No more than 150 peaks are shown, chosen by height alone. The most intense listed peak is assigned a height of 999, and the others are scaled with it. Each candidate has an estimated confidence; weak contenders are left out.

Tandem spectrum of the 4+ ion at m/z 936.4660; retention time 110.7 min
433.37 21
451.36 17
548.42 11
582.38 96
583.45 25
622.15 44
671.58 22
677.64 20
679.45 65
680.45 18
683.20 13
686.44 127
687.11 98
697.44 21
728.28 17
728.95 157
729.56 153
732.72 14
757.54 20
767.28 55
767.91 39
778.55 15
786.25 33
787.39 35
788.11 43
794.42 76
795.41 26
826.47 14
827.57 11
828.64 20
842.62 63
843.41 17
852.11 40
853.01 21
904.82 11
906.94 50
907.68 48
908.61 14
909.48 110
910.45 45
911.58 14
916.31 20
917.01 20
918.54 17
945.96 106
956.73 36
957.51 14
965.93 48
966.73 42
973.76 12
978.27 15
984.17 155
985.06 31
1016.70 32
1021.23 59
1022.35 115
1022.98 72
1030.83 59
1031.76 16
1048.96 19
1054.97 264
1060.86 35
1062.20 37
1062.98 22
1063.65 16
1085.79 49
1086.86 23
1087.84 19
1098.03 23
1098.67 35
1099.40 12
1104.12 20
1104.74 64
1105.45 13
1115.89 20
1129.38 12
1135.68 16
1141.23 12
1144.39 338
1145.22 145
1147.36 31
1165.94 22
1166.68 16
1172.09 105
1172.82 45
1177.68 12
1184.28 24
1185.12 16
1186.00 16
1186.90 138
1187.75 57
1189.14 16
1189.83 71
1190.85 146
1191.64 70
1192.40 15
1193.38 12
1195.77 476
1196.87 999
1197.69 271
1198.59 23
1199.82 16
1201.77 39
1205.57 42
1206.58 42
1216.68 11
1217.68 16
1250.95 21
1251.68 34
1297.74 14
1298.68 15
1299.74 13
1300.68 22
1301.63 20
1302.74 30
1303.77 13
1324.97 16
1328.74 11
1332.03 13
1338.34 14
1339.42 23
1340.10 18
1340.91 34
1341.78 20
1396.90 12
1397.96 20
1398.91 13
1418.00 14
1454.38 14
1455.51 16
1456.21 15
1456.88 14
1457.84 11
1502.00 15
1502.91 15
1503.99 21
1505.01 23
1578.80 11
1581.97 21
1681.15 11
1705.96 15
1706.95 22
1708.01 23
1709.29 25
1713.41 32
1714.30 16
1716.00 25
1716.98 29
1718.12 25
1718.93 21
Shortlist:
  [+304.2071]-QMDDDK[+304.2071]DGGIEVEESDEFIREDMK[+304.2071] (99%)
Calculated monoisotopic mass: 3741.8171 Da | Cleavages seen: 10 of 23 | Protein match: Stromal interaction molecule 2 (STIM2, Q9P246) | Protein positions: 78-101 | Species: Homo sapiens | Precursor neutral mass: 3741.835 Da | Residues the ladder does not order: Q1-D4, G8-V12, S15-D16, E17-E21, M23-K24
Explained peaks: 582.38 [y2] | 583.45 [y2 13C] | 686.44 [y8++] | 697.44 [y3] | 728.95 [b7++] | 794.42 [b4] | 795.41 [b4 13C] | 909.48 [b5] | 910.45 [b5 13C] | 945.96 [y19+++] | 956.73 [b12++] | 984.17 [y20+++] | 1021.23 [b13++] | 1022.35 [y21+++ or y14-NH3++] | 1085.79 [b14++] | 1144.39 [y17++] | 1186.90 [b16++] | 1201.77 [y18++]

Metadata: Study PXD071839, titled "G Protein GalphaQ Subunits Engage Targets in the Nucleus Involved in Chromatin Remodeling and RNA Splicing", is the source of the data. In terms of species, the sample is from Homo sapiens. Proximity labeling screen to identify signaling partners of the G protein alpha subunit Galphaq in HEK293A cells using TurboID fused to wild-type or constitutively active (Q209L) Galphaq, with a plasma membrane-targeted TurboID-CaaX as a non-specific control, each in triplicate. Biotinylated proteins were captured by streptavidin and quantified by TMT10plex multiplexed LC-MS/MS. Conditions of this sample: strain: HEK293A; material: cells; extract: streptavidin pulldown of biotinylated proteins; multiplexed conditions: Galphaq(Q209L)-TurboID, Galphaq(wild type)-TurboID, TurboID-CaaX control. Cleaved with trypsin. Acquisition details: instrument Orbitrap Fusion, fragmentation CID. MS2 resolution: low (0.5 m/z tolerance).